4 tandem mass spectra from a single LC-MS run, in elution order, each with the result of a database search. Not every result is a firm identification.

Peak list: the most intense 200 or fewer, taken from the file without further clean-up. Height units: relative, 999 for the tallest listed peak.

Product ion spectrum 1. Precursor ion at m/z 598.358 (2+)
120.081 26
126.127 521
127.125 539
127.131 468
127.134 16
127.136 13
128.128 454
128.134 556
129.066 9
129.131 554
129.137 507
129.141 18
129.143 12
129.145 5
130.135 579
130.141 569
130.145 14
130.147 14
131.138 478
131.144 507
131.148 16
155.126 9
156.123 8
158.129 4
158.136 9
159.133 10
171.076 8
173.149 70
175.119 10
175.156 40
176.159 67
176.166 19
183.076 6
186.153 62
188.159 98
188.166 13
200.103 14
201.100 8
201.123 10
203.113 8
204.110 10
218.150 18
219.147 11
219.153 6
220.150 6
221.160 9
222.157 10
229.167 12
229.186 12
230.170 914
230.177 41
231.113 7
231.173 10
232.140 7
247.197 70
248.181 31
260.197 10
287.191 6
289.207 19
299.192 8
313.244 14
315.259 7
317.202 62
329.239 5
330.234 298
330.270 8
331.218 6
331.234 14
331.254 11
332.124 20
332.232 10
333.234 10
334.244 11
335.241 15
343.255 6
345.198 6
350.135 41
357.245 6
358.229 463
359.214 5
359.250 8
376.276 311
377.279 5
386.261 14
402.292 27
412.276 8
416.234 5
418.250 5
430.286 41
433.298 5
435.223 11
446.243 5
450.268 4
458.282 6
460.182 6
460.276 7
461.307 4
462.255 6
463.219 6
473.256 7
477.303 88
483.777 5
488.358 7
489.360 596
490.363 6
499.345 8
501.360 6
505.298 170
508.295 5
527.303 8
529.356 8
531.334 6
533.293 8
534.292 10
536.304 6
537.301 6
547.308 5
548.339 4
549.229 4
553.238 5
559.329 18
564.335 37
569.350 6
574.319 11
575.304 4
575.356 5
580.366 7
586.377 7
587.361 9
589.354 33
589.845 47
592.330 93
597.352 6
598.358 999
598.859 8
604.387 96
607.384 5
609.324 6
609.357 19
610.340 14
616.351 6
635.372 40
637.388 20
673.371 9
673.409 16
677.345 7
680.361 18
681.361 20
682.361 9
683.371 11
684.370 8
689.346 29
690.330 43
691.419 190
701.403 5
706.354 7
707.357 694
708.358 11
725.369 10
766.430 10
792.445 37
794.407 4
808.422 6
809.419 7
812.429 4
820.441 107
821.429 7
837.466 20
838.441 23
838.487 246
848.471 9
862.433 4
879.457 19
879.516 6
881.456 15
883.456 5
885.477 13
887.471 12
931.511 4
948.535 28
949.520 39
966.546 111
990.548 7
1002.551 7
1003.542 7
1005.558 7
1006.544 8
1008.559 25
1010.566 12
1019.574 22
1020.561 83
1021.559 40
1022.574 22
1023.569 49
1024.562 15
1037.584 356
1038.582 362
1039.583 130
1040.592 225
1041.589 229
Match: (+229.16)-SLEGGFK(+229.16), probability 65%
Precursor neutral mass: 1194.701 Da
Peak assignments:
ion	m/z
imm F	120.081
reporter ion	126.127
reporter ion	127.125
reporter ion	127.131
reporter ion	127.134
reporter ion	127.136
reporter ion	128.128
reporter ion	128.134
reporter ion	129.131
reporter ion	129.137
reporter ion	129.141
reporter ion	129.143
reporter ion	129.145
reporter ion	130.135
reporter ion	130.141
reporter ion	130.145
reporter ion	130.147
reporter ion	131.138
reporter ion	131.144
reporter ion	131.148
whole tag	230.170
whole tag isotope	231.173
a_1	289.207
b_1	317.202
y_1-NH3	359.250
y_1	376.276
y_1 isotope	377.279
a_2	402.292
b_2-H2O	412.276
b_2	430.286
a_3	531.334
b_3	559.329
y_3	580.366
p-H2O++	589.354
p-NH3++	589.845
p++	598.358
p++ isotope	598.859
b_4	616.351
y_4	637.388
b_5	673.371
y_5	766.430
a_6	792.445
b_6	820.441
y_6	879.516

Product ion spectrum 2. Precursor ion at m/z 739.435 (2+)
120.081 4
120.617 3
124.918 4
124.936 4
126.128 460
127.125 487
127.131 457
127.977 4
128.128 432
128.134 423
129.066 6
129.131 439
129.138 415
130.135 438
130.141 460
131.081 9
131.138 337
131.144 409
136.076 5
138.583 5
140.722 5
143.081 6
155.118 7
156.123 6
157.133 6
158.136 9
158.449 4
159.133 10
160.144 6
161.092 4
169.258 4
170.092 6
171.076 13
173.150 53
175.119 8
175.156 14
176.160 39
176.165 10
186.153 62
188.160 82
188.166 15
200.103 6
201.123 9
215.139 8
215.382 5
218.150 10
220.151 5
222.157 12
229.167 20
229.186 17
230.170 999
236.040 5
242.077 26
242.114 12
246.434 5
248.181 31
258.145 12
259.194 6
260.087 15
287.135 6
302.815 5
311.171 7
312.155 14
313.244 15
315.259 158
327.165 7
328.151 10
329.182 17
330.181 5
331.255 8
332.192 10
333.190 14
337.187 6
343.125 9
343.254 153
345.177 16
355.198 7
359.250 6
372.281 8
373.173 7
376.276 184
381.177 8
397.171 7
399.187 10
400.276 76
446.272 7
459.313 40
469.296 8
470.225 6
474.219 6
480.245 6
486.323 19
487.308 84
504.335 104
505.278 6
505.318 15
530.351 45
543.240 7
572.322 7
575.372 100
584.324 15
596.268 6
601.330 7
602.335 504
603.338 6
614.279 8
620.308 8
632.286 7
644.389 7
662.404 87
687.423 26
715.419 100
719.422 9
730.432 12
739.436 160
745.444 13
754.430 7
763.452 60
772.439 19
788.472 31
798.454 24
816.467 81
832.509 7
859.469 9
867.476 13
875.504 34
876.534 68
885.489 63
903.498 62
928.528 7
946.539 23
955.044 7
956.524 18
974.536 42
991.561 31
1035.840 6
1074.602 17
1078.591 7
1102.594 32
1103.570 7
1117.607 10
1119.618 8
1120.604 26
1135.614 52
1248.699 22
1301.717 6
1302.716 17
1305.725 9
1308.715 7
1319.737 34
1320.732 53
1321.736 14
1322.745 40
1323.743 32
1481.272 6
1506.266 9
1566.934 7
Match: (+229.16)-LGSDLTSAQK(+229.16), probability 99%
Chemical formula: C58[13C]8H114N14[15N]2O21; Taxon: Rattus norvegicus; Precursor neutral mass: 1476.855 Da; Residues whose order the peaks leave open: none
Peak assignments:
ion	m/z
reporter ion	126.128
reporter ion	127.125
reporter ion	127.131
reporter ion	128.128
reporter ion	128.134
reporter ion	129.131
reporter ion	129.138
reporter ion	130.135
reporter ion	130.141
reporter ion	131.138
reporter ion	131.144
AQ internal	200.103
LT internal	215.139
whole tag	230.170
GSD-H2O internal	242.077
GSD internal	260.087
SAQ internal	287.135
a_1	315.259
b_1	343.254
y_1-NH3	359.250
a_2	372.281
GSDL internal	373.173
y_1	376.276
b_2	400.276
a_3	459.313
b_3-H2O	469.296
y_2-H2O	486.323
b_3	487.308
y_2	504.335
y_3	575.372
b_4-H2O	584.324
b_4	602.335
b_4 isotope	603.338
y_4-H2O	644.389
y_4	662.404
a_5	687.423
b_5	715.419
p-H2O++	730.432
p++	739.436
y_5-H2O	745.444
y_5	763.452
a_6	788.472
b_6-H2O	798.454
b_6	816.467
a_7	875.504
y_6	876.534
b_7-H2O	885.489
b_7	903.498
a_8	946.539
b_8-H2O	956.524
b_8	974.536
y_7	991.561
a_9	1074.602
y_8	1078.591
b_9	1102.594
y_9-H2O	1117.607
y_9	1135.614

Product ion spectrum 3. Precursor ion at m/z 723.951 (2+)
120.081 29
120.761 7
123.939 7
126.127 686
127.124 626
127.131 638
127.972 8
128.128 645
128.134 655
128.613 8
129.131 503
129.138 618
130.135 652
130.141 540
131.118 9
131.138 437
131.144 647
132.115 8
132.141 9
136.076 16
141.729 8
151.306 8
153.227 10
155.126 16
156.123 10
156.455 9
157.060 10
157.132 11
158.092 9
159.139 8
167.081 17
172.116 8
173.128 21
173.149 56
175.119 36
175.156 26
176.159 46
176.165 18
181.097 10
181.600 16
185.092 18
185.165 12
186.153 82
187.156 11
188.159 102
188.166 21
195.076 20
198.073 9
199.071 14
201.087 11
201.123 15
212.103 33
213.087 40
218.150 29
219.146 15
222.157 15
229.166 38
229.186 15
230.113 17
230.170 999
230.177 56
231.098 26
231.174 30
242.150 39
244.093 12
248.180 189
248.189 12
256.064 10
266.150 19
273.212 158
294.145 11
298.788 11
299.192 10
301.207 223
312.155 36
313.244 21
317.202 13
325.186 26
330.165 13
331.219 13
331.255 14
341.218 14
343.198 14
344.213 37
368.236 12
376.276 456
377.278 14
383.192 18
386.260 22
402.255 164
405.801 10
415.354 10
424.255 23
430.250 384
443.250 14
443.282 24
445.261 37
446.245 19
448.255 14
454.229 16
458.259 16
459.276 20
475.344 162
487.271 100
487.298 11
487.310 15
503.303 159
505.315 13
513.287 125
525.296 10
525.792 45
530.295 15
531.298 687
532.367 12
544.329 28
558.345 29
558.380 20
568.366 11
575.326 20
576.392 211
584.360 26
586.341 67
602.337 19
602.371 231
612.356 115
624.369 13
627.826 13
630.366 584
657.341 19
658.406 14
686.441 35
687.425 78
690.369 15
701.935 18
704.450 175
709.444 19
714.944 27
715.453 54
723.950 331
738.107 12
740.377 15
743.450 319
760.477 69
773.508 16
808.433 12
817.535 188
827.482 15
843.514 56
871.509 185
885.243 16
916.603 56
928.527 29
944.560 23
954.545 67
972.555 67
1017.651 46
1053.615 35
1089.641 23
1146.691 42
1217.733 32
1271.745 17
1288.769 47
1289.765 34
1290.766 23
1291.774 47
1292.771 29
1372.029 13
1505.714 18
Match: (+229.16)-AETVIQTVK(+229.16), probability 99%
Chemical formula: C59[13C]8H117N13[15N]2O19; Precursor neutral mass: 1445.887 Da; Residues whose order the peaks leave open: none
Peak assignments:
ion	m/z
reporter ion	126.127
reporter ion	127.124
reporter ion	127.131
reporter ion	128.128
reporter ion	128.134
reporter ion	129.131
reporter ion	129.138
reporter ion	130.135
reporter ion	130.141
reporter ion	131.138
reporter ion	131.144
reporter ion isotope	132.141
TV-CO internal	173.128
TV internal	201.123
QT-H2O internal	212.103
ET-H2O internal	213.087
QT internal	230.113
whole tag	230.170
ET internal	231.098
whole tag isotope	231.174
IQ internal	242.150
a_1	273.212
b_1	301.207
ETV-H2O internal	312.155
IQT-H2O internal	325.186
ETV internal	330.165
VIQ internal	341.218
IQT internal	343.198
y_4-NH3++	344.213
y_1	376.276
y_1 isotope	377.278
a_2	402.255
b_2	430.250
ETVI internal	443.250
y_2	475.344
a_3	503.303
b_3-H2O	513.287
b_3	531.298
y_3-H2O	558.380
y_3	576.392
a_4	602.371
b_4-H2O	612.356
b_4	630.366
y_4-H2O	686.441
y_4-NH3	687.425
y_4	704.450
p-H2O++	714.944
a_5	715.453
p++	723.950
b_5	743.450
y_5	817.535
a_6	843.514
b_6	871.509
y_6	916.603
a_7	944.560
b_7-H2O	954.545
b_7	972.555
y_7	1017.651
b_8-H2O	1053.615
y_8	1146.691

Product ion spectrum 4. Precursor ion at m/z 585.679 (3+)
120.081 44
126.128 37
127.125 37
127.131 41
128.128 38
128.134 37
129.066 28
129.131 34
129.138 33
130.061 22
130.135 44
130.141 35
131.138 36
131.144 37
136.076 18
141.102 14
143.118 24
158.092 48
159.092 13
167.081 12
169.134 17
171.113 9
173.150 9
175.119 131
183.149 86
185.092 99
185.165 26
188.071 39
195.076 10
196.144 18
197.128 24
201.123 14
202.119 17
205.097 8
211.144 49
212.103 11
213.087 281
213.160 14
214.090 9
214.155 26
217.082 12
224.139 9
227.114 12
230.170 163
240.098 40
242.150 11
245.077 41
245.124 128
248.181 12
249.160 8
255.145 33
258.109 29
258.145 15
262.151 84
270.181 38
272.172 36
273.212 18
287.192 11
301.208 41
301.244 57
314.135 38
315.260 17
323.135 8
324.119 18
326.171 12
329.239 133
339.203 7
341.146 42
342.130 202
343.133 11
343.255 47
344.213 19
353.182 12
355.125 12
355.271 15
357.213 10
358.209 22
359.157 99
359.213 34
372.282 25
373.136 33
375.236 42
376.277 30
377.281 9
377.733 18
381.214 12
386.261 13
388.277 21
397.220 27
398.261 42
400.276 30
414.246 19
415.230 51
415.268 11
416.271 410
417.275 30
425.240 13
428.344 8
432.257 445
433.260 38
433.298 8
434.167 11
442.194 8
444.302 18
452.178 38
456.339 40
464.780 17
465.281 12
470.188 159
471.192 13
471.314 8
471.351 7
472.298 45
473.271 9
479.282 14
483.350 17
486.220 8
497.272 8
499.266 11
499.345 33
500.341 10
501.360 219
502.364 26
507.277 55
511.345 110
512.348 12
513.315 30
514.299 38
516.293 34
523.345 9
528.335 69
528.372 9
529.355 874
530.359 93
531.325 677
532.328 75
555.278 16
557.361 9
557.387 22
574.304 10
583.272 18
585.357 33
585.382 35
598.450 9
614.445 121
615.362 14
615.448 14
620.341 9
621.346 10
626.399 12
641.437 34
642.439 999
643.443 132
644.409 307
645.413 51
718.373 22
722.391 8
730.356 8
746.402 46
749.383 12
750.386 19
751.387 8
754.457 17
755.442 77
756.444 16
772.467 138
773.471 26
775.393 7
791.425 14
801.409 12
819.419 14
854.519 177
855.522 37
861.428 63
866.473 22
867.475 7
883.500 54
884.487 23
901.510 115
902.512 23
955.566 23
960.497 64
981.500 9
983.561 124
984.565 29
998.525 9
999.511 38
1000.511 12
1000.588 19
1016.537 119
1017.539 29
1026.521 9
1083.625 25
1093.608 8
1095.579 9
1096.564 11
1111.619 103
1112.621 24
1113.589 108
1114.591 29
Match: (+229.16)-VSLLPDEQIVGISR, probability 99%
Chemical formula: C75[13C]4H136N19[15N]O24; Taxon: Rattus norvegicus; Precursor neutral mass: 1754.015 Da; Residues whose order the peaks leave open: none
Peak assignments:
ion	m/z
reporter ion	126.128
reporter ion	127.125
reporter ion	127.131
reporter ion	128.128
reporter ion	128.134
reporter ion	129.131
reporter ion	129.138
reporter ion	130.135
reporter ion	130.141
reporter ion	131.138
reporter ion	131.144
GI-CO internal	143.118
y_1-NH3	158.092
GI internal	171.113
y_1	175.119
LP-CO internal	183.149
PD-CO internal	185.092
IV-CO internal	185.165
SL internal	201.123
LP internal	211.144
PD internal	213.087
IV internal	213.160
PD internal isotope	214.090
QI-CO internal	214.155
DE-CO internal	217.082
whole tag	230.170
EQ-H2O internal	240.098
QI internal	242.150
DE internal	245.077
y_2-NH3	245.124
EQ internal	258.109
GIS internal	258.145
y_2	262.151
IVG internal	270.181
a_1	301.244
PDE-H2O internal	324.119
LPD internal	326.171
b_1	329.239
PDE internal	342.130
PDE internal isotope	343.133
DEQ-H2O internal	355.125
VGIS internal	357.213
y_3-NH3	358.209
DEQ internal	373.136
y_3	375.236
y_7-H2O++	377.733
a_2	388.277
b_2-H2O	398.261
y_4-H2O	414.246
y_4-NH3	415.230
b_2	416.271
b_2 isotope	417.275
y_4	432.257
y_4 isotope	433.260
PDEQ internal	470.188
PDEQ internal isotope	471.192
DEQI internal	486.220
a_3	501.360
a_3 isotope	502.364
b_3-H2O	511.345
b_3-H2O isotope	512.348
y_5-H2O	513.315
y_5-NH3	514.299
b_3	529.355
b_3 isotope	530.359
y_5	531.325
y_5 isotope	532.328
PDEQI internal	583.272
a_4	614.445
a_4 isotope	615.448
y_6-H2O	626.399
b_4	642.439
b_4 isotope	643.443
y_6	644.409
y_6 isotope	645.413
y_7-H2O	754.457
y_7-NH3	755.442
y_7-NH3 isotope	756.444
y_7	772.467
y_7 isotope	773.471
b_6	854.519
b_6 isotope	855.522
y_8-H2O	883.500
y_8-NH3	884.487
y_8	901.510
y_8 isotope	902.512
a_7	955.566
b_7	983.561
b_7 isotope	984.565
y_9-H2O	998.525
y_9-NH3	999.511
y_9-NH3 isotope	1000.511
y_9	1016.537
y_9 isotope	1017.539
a_8	1083.625
b_8-H2O	1093.608
y_10-H2O	1095.579
y_10-NH3	1096.564
b_8	1111.619
b_8 isotope	1112.621
y_10	1113.589
y_10 isotope	1114.591

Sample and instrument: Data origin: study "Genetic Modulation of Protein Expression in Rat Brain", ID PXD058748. Organism of origin: Rattus norvegicus. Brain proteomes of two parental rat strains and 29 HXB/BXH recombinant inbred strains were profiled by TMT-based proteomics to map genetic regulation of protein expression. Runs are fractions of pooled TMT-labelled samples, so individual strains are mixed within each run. Sample conditions: material: whole brain. The proteins were cleaved with trypsin. These are HCD spectra acquired on Orbitrap Fusion.